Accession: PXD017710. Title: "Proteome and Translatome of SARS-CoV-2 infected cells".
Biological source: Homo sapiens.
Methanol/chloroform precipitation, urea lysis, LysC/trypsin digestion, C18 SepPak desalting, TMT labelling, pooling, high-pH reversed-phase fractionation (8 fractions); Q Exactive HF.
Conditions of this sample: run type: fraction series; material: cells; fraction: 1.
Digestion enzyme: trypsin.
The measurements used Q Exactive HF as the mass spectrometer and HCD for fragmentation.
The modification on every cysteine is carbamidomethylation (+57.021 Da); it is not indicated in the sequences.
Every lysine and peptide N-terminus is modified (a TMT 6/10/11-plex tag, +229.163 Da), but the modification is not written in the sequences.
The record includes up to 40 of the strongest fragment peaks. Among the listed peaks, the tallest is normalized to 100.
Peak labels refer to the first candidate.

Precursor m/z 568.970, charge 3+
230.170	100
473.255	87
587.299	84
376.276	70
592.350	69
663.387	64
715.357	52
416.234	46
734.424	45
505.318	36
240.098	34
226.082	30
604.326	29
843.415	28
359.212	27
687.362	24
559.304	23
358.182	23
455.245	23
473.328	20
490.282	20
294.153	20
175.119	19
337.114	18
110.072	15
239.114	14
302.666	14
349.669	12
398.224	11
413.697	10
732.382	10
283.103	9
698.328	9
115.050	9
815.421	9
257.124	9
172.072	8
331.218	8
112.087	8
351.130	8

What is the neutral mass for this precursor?
Applying (m/z − 1.00728) × 3 yields 1703.888 Da.

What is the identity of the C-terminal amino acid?
That is lysine (K).

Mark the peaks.
- y1, 376.276
- y2, 505.318
- y3, 592.350
- y4, 663.387
- y5, 734.424
- b1, 359.212
- b2, 416.234
- b3, 473.255
- b4, 587.299
- b5, 715.357
- b6, 843.415
- b2-H2O, 398.224
- b3-H2O, 455.245
- b5-NH3, 698.328
- a1, 331.218
- a4, 559.304
- a5, 687.362
- a6, 815.421
- internal-GG, 115.050
- internal-GN, 172.072
- internal-QQ, 257.124
- cleaved tag, 230.170

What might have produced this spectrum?
EGGNQQQAASEK
Assignment confidence: almost certain, 99%

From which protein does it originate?
Golgin subfamily A member 4 (GOLGA4, Q13439), residues 1326 to 1337.

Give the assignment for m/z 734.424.
m/z 734.424 corresponds to y5, i.e. the last 5 residues (AASEK), charge 1+.